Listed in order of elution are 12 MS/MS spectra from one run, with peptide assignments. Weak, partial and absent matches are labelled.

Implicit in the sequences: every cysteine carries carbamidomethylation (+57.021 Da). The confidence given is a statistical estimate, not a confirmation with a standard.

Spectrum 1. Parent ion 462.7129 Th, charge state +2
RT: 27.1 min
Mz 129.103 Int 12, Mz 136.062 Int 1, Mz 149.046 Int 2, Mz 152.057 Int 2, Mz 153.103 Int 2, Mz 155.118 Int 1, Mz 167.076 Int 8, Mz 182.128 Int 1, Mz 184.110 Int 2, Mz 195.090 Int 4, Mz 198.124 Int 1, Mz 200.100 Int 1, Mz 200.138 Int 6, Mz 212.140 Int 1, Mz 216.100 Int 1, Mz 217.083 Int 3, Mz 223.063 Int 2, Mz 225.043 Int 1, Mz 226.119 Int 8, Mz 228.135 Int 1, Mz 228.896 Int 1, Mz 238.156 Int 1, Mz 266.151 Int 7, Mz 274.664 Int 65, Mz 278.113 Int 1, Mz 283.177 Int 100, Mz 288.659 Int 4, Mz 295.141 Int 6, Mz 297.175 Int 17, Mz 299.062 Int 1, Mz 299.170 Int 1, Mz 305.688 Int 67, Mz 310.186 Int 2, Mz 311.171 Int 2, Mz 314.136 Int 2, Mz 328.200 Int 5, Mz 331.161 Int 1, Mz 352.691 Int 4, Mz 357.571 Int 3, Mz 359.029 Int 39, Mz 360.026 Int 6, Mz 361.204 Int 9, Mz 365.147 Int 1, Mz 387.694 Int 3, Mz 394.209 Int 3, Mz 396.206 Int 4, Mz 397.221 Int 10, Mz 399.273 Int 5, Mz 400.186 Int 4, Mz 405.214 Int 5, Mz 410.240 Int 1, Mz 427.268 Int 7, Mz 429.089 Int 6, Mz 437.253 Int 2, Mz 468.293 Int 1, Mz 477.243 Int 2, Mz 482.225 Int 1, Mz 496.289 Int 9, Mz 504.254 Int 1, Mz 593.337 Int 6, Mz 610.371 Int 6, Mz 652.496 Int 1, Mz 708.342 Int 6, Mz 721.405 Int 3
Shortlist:
  KAQVS[+79.9663]PQS | confident
Explained intensity: 17%; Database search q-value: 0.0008; Measured neutral mass: 923.411 Da
Matched peaks:
331.161 y3
200.138 b2
328.200 b3
427.268 b4
216.100 y2-H2O
217.083 y2-NH3
314.136 y3-NH3
400.186 y4-H3PO4
182.128 b2-H2O
310.186 b3-H2O
311.171 b3-NH3
410.240 b4-NH3
496.289 b5-H3PO4
593.337 b6-H3PO4
297.175 b6-H3PO4++
721.405 b7-H3PO4
361.204 b7-H3PO4++
399.273 a4

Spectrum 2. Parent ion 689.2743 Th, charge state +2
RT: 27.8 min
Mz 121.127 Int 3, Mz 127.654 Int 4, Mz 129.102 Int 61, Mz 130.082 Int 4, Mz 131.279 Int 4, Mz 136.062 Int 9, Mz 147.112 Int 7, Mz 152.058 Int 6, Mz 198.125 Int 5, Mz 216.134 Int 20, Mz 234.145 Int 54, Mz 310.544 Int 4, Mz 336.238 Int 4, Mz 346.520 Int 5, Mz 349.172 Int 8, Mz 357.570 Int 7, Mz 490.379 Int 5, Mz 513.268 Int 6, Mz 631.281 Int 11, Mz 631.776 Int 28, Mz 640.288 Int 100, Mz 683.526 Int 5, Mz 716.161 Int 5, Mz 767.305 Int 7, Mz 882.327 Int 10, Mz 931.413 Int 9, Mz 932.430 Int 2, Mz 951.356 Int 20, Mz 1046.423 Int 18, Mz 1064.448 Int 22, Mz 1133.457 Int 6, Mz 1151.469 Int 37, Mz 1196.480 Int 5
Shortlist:
  KSLS[+79.9663]DSESDDSK | probable
Explained intensity: 72%; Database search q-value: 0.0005; Measured neutral mass: 1376.534 Da
Matched peaks:
147.112 y1
234.145 y2
349.172 y3
767.305 y7
882.327 y8
216.134 b2
129.102 y1-H2O
951.356 y9-H3PO4
1151.469 y11-H3PO4
198.125 b2-H2O
513.268 b5-H3PO4
1046.423 b10-H3PO4
1133.457 b11-H3PO4
640.288 p-H3PO4++

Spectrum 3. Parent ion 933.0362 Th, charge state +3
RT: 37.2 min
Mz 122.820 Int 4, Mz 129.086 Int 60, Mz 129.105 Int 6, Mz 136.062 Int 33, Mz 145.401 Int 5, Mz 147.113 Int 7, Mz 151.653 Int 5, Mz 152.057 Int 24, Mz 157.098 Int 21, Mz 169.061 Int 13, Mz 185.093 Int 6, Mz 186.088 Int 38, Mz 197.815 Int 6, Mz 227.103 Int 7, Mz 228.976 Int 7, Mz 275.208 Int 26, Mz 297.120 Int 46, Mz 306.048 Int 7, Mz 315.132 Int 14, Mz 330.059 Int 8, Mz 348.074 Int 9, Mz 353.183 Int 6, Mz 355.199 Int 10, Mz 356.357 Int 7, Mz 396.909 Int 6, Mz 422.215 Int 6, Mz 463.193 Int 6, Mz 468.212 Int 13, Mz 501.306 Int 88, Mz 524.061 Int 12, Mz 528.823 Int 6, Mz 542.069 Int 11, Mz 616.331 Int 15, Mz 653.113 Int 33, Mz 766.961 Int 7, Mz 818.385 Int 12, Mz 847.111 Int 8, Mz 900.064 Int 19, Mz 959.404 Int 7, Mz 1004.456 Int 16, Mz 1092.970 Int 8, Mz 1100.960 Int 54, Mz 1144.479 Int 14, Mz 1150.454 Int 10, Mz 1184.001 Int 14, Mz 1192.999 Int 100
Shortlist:
  EGQPSPADEKGNDS[+79.9663]DGEGESDDPEKK | probable
Explained intensity: 61%; Measured neutral mass: 2796.087 Da
Matched peaks:
147.113 y1
275.208 y2
501.306 y4
616.331 y5
818.385 y7
1004.456 y9
315.132 b3
959.404 y18-H3PO4++
1100.960 y21-H3PO4++
1144.479 y22-H3PO4++
1192.999 y23-H3PO4++
169.061 b2-H2O
297.120 b3-H2O
157.098 int PS-CO
185.093 int PS
186.088 int GQ
227.103 int PE
353.183 int PSPA
355.199 int PEK
468.212 int PSPAD

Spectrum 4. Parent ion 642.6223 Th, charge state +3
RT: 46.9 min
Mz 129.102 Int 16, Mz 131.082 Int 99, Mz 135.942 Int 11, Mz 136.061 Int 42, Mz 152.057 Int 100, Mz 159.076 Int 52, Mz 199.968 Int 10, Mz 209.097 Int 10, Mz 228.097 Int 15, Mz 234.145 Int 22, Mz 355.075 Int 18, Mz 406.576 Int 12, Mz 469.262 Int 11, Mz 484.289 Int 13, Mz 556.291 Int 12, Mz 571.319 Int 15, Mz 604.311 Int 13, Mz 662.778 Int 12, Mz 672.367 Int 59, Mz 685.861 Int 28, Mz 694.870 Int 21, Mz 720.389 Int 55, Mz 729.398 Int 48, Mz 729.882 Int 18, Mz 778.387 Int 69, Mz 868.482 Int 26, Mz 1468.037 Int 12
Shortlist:
  SANPTRPS[+79.9663]S[+79.9663]PVTSHISK | likely
  SANPT[+79.9663]RPSS[+79.9663]PVTSHISK | unlikely
Measured neutral mass: 1924.845 Da
Matched peaks under the best match:
234.145 y2
484.289 y4
571.319 y5
672.367 y6
868.482 y8
159.076 b2
129.102 y1-H2O
469.262 y9-H3PO4++
778.387 y14-H3PO4++
131.082 a2

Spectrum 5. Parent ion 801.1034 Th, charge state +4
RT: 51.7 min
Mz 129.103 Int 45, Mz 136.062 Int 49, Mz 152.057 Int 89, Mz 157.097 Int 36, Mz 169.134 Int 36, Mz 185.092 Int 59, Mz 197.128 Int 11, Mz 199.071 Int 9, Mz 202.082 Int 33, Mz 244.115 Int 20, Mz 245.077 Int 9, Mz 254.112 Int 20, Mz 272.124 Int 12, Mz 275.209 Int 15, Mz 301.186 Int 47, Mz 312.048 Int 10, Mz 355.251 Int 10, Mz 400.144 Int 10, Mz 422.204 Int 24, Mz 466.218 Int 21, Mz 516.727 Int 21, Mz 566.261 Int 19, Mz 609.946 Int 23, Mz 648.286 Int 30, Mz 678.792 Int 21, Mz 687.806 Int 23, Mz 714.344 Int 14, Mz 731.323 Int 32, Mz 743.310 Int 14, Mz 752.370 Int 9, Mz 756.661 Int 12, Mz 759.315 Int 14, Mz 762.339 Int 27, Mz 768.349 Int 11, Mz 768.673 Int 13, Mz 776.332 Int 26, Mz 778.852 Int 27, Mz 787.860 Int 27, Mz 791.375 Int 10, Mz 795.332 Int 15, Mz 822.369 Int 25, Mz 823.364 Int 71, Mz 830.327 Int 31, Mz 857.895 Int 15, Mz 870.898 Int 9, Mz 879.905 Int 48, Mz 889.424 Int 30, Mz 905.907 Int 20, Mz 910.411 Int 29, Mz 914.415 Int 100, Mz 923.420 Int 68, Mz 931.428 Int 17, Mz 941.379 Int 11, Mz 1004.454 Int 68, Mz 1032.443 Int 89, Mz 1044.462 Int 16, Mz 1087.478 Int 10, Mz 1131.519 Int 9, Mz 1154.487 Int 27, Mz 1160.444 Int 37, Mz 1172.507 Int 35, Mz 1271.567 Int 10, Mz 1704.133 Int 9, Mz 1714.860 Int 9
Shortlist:
  SPSPSSPAAVNHHSSSDISPVSNESTSSS[+79.9663]PGK | possible
  SPSPSSPAAVNHHSSSDISPVSNES[+79.9663]TSSSPGK | unlikely
  SPSPSSPAAVNHHSSSDISPVSNESTS[+79.9663]SSPGK | unlikely
  SPSPSSPAAVNHHSSSDISPVSNESTSS[+79.9663]SPGK | unlikely
Measured neutral mass: 3200.384 Da
Matched peaks under the best match:
301.186 y3
830.327 y8
1160.444 y11
678.792 y13++
778.852 y15++
185.092 b2
272.124 b3
823.364 b17++
879.905 b18++
923.420 b19++
129.103 y1-H2O
254.112 b3-H2O
870.898 b18-H2O++
914.415 b19-H2O++
1271.567 b26-H2O++
157.097 a2

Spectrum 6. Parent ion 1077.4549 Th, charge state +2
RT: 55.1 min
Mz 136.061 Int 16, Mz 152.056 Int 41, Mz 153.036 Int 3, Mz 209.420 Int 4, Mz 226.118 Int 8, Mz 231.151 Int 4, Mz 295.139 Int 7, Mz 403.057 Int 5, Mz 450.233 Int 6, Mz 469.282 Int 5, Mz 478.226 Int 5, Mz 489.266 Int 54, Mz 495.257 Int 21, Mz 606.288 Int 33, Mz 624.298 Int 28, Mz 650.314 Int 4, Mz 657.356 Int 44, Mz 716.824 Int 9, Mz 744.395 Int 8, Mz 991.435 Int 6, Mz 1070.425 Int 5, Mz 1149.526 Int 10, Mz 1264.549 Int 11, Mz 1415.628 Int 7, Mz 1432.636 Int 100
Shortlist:
  ESIS[+79.9663]PQPADSACSSPAPSTGK | likely
  ES[+79.9663]ISPQPADSACSSPAPSTGK | unlikely
Measured neutral mass: 2152.895 Da
Matched peaks under the best match:
489.266 y5
657.356 y7
744.395 y8
1149.526 y12
1264.549 y13
1432.636 y15
716.824 y15++
1415.628 y15-NH3
624.298 b6-H3PO4
226.118 int PQ

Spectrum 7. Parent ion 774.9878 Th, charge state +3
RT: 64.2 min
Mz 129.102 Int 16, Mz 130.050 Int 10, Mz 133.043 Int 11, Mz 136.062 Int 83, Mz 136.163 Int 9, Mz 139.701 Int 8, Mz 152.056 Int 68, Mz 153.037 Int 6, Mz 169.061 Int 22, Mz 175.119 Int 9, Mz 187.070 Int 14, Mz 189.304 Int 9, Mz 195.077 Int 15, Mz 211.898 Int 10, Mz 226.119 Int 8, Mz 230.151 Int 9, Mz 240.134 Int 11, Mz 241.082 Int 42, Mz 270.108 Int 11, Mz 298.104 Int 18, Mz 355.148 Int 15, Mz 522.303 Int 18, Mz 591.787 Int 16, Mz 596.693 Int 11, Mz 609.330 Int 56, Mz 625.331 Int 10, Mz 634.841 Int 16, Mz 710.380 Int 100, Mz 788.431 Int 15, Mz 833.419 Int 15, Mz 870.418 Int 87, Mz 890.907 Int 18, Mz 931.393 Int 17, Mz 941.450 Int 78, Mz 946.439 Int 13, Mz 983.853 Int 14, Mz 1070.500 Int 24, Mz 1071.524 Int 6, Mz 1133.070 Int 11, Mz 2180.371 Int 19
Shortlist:
  EGEEPTKGNS[+79.9663]GSEACTSSFLR | possible
  EGEEPT[+79.9663]KGNSGSEACTSSFLR | unlikely
  EGEEPTKGNSGS[+79.9663]EACTSSFLR | unlikely
Measured neutral mass: 2321.942 Da
Matched peaks under the best match:
175.119 y1
522.303 y4
609.330 y5
710.380 y6
870.418 y7
941.450 y8
1070.500 y9
187.070 b2
890.907 y17-H3PO4++
931.393 y17-NH3++
169.061 b2-H2O
298.104 b3-H2O
230.151 int TK
133.043 imm C(cam)

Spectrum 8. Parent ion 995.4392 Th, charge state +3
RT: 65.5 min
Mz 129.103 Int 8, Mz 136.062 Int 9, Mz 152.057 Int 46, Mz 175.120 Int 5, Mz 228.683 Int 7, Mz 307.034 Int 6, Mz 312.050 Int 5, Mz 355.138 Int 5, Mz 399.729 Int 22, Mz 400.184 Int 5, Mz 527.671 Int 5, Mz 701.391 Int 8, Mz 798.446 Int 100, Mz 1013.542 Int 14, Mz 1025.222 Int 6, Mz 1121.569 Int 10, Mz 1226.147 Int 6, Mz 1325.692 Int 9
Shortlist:
  TKDQPDGSSLS[+79.9663]PAQS[+79.9663]PSQSQPPAASSLR | unlikely
  TKDQPDGSS[+79.9663]LSPAQS[+79.9663]PSQSQPPAASSLR | unlikely
  TKDQPDGS[+79.9663]SLSPAQS[+79.9663]PSQSQPPAASSLR | unlikely
  TKDQPDGS[+79.9663]SLS[+79.9663]PAQSPSQSQPPAASSLR | unlikely
Measured neutral mass: 2983.296 Da
Matched peaks under the best match:
175.120 y1
701.391 y7
798.446 y8
399.729 y8++
1013.542 y10
1325.692 y13
400.184 int PSQS

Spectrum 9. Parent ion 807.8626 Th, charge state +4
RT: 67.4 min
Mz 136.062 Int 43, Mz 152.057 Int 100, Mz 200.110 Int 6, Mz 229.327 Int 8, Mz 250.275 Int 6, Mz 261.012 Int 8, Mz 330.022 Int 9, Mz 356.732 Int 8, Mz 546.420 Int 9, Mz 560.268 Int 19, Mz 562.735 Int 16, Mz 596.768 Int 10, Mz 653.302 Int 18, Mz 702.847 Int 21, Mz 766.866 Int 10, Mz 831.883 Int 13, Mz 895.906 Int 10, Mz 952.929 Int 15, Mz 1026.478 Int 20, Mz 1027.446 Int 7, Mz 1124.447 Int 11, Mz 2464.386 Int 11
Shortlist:
  VDLHTSGEHSELVQEENLSPGTQT[+79.9663]PSNDK | likely
  VDLHTSGEHSELVQEENLSPGT[+79.9663]QTPSNDK | unlikely
Measured neutral mass: 3227.421 Da
Matched peaks under the best match:
560.268 y5
1124.447 y10
562.735 y10++
596.768 b11++
653.302 b12++
702.847 b13++
766.866 b14++
895.906 b16++
952.929 b17++
1026.478 y10-H3PO4

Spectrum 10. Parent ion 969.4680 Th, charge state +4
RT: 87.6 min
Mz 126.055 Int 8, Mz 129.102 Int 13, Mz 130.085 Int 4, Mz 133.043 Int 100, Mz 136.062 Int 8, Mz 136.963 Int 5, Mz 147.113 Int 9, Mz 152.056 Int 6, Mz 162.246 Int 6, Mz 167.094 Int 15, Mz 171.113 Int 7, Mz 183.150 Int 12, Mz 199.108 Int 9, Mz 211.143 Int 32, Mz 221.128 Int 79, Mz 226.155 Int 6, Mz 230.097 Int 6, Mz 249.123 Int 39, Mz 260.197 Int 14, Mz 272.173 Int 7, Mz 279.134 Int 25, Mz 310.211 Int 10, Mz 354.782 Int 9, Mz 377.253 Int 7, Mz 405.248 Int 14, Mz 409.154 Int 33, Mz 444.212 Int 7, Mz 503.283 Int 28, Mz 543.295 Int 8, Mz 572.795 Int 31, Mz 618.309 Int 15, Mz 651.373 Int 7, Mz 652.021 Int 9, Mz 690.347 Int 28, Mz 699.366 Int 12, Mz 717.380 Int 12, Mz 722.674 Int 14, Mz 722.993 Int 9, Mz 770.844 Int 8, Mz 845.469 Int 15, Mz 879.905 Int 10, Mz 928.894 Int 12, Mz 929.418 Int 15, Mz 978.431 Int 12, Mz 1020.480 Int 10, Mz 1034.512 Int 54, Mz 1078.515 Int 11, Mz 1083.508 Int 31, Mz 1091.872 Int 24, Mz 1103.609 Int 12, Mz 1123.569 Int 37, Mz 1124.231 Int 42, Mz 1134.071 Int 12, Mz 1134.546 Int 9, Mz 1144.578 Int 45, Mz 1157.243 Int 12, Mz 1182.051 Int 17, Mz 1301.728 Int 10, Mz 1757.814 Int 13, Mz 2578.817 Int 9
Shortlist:
  TFCPPPLPKPSSTTPTPLVSETGGNS[+79.9663]PSDKVDNELK | possible
  TFCPPPLPKPSSTTPTPLVS[+79.9663]ETGGNSPSDKVDNELK | unlikely
  TFCPPPLPKPSSTTPTPLVSET[+79.9663]GGNSPSDKVDNELK | unlikely
Measured neutral mass: 3873.843 Da
Matched peaks under the best match:
147.113 y1
260.197 y2
503.283 y4
618.309 y5
717.380 y6
845.469 y7
1144.578 y10
572.795 y10++
928.894 y17++
978.431 y18++
1083.508 y20++
722.674 y20+++
249.123 b2
409.154 b3
129.102 y1-H2O
130.085 y1-NH3
699.366 y6-H2O
879.905 y17-H3PO4++
1034.512 y20-H3PO4++
221.128 a2
171.113 int TP-CO
183.150 int PL-CO
199.108 int TP
211.143 int PL
226.155 int PK
310.211 int PLV
405.248 int PPPL
133.043 imm C(cam)

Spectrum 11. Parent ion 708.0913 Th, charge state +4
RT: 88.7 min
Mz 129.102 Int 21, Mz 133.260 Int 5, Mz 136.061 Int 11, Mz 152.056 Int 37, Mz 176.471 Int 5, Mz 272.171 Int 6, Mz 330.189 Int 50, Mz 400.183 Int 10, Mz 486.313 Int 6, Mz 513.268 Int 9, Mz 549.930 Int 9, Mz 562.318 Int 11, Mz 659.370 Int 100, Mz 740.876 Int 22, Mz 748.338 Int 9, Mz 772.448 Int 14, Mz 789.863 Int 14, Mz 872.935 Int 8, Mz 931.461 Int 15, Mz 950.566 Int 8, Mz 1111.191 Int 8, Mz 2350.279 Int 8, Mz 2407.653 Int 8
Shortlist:
  KDLS[+79.9663]LGLDDSRTNT[+79.9663]PQGVLPSSQLK | unlikely
  KDLSLGLDDS[+79.9663]RTNT[+79.9663]PQGVLPSSQLK | unlikely
  KDLSLGLDDSRT[+79.9663]NT[+79.9663]PQGVLPSSQLK | unlikely
Measured neutral mass: 2828.336 Da
Matched peaks under the best match:
562.318 y5
659.370 y6
330.189 y6++
772.448 y7
748.338 b13++
129.102 y1-H2O
789.863 b14-H3PO4++
400.183 int PSSQ
513.268 int PSSQL

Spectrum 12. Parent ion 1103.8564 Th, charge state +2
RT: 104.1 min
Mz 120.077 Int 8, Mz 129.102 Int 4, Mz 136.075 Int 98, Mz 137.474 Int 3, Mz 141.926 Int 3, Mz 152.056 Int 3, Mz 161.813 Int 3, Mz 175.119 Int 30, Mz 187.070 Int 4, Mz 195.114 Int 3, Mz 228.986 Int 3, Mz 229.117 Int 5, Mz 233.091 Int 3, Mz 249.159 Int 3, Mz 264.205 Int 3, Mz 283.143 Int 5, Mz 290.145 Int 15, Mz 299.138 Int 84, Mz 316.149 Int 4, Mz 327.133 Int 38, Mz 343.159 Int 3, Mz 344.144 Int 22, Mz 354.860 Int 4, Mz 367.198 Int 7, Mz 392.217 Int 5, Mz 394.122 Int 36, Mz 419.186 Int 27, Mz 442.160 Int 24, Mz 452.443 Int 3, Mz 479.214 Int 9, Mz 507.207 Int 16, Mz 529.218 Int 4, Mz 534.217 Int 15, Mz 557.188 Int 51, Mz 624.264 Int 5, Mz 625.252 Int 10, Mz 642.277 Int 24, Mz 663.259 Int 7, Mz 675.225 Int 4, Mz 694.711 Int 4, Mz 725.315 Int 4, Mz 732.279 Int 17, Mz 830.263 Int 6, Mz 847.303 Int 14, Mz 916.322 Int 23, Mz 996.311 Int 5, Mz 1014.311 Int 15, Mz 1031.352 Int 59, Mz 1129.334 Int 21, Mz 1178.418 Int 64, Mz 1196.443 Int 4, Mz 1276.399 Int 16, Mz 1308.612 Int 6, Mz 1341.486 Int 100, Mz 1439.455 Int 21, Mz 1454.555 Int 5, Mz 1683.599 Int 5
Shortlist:
  YYDDIYFDS[+79.9663]DS[+79.9663]EDEDR | confident
Explained intensity: 58%; Measured neutral mass: 2205.698 Da
Matched peaks:
175.119 y1
290.145 y2
419.186 y3
534.217 y4
663.259 y5
830.263 y6
327.133 b2
442.160 b3
557.188 b4
732.279 y6-H3PO4
847.303 y7-H3PO4
1014.311 y8-H3PO4
1129.334 y9-H3PO4
1276.399 y10-H3PO4
1439.455 y11-H3PO4
299.138 a2
229.117 int DI
344.144 int DDI
394.122 int YDD
507.207 int YDDI
136.075 imm Y

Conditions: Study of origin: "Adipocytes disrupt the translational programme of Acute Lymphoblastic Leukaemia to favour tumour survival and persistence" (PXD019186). Taxonomy: Homo sapiens. The sample was digested using trypsin. The mass spectrometer used for acquisition was Q Exactive.